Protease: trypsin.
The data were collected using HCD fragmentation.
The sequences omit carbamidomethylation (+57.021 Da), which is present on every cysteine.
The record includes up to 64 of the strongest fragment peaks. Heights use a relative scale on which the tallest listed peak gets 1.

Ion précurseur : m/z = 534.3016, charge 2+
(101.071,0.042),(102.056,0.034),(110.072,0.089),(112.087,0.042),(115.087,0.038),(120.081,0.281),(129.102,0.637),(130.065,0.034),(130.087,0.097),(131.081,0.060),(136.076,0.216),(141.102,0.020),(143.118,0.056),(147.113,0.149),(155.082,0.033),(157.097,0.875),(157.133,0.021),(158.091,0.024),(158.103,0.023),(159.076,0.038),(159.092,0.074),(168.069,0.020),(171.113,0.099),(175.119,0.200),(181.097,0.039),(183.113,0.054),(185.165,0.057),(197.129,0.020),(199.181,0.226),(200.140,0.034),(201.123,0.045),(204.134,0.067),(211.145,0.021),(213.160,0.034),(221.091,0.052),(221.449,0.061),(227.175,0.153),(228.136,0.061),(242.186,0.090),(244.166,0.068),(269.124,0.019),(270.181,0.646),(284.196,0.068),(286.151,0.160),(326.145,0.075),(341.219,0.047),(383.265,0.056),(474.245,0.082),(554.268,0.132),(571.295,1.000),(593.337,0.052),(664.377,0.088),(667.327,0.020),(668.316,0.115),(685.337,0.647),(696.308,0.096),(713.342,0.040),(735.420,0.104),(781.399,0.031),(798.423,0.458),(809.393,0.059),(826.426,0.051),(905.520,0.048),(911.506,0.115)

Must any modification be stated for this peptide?
Yes, carbamylation on the N-terminus.

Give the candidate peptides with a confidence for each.
#1 [+43.0058]-LLLNPGNQR, probability 0.99

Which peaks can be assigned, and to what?
mz,ion
101.07,Q immonium
112.09,R-NH3 immonium
129.10,a1
155.08,int PG
157.10,b1
158.09,y1-NH3
158.10,b1 13C
175.12,y1
199.18,int LL-CO
200.14,int LN-CO
227.18,int LL
228.14,int LN
242.19,a2
269.12,int NPG
270.18,b2
286.15,y5 2+
341.22,int LLN
383.27,b3
474.25,y4
554.27,y5-NH3
571.30,y5
668.32,y6-NH3
685.34,y6
781.40,y7-NH3
798.42,y7
911.51,y8